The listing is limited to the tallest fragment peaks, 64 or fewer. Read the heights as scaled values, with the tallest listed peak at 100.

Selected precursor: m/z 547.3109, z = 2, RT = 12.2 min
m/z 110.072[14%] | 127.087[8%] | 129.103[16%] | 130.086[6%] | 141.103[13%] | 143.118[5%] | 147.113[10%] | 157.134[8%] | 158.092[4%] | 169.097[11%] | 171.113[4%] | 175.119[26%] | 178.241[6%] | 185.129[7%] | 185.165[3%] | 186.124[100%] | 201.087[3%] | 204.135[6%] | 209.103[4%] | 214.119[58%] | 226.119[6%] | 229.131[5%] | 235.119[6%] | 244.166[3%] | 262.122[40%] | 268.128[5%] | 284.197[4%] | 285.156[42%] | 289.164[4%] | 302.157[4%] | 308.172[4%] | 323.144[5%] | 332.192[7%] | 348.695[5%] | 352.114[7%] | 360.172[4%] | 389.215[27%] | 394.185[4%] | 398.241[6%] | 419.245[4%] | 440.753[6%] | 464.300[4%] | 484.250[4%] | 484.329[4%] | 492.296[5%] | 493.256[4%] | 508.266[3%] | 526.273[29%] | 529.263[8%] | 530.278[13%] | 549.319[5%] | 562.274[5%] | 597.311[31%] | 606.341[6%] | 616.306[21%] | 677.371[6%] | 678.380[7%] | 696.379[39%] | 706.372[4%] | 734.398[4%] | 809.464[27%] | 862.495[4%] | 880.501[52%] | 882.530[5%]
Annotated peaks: y1 +K = 147.113, y2 +G = 204.135, y4 +GA = 332.192, y5 +G = 389.215, y6 +H = 526.273, y7 +A = 597.311, y8 +V = 696.379, y8^2+ = 348.695, y9 +I = 809.464, y10 +A = 880.501, y10^2+ = 440.753, b2 +NV = 214.119, b3 +A = 285.156, b4 +I = 398.241, y1-H2O = 129.103, y1-NH3 = 130.086, b3-NH3 = 268.128, a2 = 186.124, internal VA-CO = 143.118, internal AI-CO = 157.134, internal VA = 171.113, internal AI = 185.129, internal AH = 209.103, internal VAI = 284.197, internal VAH = 308.172, internal AHGG = 323.144, immonium H = 110.072
Possible identities:
1) NVAIVAHGGAGK [0.99]
Mods: none
Formula: C47H80N16O14
Calculated mass: 1092.6040 Da
Error: +3.0 ppm
Backbone bonds with an ion: 9 of 11
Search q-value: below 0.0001
Stretches of unproven order: N1-V2, G9-A10

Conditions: Species sampled: Moorella thermoacetica ATCC 39073. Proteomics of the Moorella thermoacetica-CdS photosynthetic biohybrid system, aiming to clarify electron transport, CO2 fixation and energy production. The sample: strain: ATCC 39073. Proteins were proteolysed with trypsin. Instrument used: Orbitrap Fusion Lumos. Fragmentation used: HCD.